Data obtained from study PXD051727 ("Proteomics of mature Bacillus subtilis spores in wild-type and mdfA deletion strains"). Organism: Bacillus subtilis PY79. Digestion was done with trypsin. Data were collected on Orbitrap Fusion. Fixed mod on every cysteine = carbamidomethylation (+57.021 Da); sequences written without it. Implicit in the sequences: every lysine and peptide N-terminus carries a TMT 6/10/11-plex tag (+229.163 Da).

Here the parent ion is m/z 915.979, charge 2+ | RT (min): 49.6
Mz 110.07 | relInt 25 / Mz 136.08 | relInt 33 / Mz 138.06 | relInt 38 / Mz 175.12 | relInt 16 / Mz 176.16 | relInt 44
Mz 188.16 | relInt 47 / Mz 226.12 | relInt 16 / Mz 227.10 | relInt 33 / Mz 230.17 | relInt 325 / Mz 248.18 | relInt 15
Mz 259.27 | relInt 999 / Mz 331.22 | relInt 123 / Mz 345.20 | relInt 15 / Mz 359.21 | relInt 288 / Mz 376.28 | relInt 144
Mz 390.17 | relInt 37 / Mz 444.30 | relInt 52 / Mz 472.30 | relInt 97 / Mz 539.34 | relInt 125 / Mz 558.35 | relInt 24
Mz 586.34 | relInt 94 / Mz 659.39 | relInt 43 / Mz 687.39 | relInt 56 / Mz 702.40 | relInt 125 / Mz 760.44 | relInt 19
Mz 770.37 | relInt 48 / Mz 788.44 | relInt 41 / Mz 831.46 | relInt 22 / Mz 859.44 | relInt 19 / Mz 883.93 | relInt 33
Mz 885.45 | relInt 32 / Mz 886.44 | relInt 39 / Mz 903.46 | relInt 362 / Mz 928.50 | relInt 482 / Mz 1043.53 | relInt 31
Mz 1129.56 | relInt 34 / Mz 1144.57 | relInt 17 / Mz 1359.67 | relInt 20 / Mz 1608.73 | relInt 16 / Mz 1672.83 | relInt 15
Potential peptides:
1. EINTTDPEYYK | 0.99
Chemical formula: C77[13C]8H129N15[15N]2O27
Calculated mass: 1829.9453 Da
Explained intensity: 66%
Backbone bonds with an ion: 9 of 10
Protein: Leucine--tRNA ligase (leuS, P36430)
Species: Bacillus subtilis
Peak annotations: y1 376.28, y2 539.34, y3 702.40, y5 928.50, y6 1043.53, y7 1144.57, y9 1359.67, b1 359.21, b2 472.30, b3 586.34, b4 687.39, b5 788.44, b6 903.46, b8 1129.56, b6-H2O 885.45, b6-NH3 886.44, a1 331.22, a2 444.30, a3 558.35, a4 659.39, a5 760.44, int. PE 227.10, int. PEY 390.17, Imm-Y 136.08, whole tag 230.17